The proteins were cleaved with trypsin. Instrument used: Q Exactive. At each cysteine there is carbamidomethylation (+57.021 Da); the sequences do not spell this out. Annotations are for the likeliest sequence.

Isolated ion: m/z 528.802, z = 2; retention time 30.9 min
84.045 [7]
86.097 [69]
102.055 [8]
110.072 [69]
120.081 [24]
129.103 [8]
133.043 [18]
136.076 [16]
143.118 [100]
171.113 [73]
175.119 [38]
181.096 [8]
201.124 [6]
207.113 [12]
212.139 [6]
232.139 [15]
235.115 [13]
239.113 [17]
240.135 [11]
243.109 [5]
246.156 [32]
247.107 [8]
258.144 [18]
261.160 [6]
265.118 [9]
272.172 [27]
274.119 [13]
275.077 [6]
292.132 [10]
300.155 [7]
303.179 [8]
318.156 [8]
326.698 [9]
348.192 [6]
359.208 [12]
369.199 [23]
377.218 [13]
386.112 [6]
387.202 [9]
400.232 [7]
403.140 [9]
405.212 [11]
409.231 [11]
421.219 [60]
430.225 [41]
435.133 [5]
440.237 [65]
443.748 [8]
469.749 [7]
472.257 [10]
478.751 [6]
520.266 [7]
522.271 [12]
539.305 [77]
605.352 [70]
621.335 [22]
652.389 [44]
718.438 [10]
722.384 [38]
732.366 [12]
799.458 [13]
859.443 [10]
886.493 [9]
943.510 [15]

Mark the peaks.
y1 +R at 175.119, y2 +G at 232.139, y3 +H at 369.199, y4 +A at 440.237, y5 +V at 539.305, y6 +L at 652.389, y6 2+ at 326.698, y7 +F at 799.458, y7 2+ at 400.232, y8 +S at 886.493, y8 2+ at 443.748, y9 +G at 943.510, y9 2+ at 472.257, b2 +LG at 171.113, b3 +S at 258.144, b4 +F at 405.212, b3-H2O at 240.135, b4-H2O at 387.202, a2 at 143.118, a4 at 377.218, int(FL) at 261.160, int(GSF-H2O) at 274.119, int(GSF) at 292.132, int(SFL) at 348.192, Imm-L/I at 86.097, Imm-H at 110.072, Imm-F at 120.081

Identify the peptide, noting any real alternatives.
  LGSFLVAHGR, probability 0.99
Likely co-fragmented peptide: AVEYCNQLPVHPR (3+), giving y2 at 272.172, b3 at 300.155, y3 at 409.231, y5 at 605.352, y6 at 718.438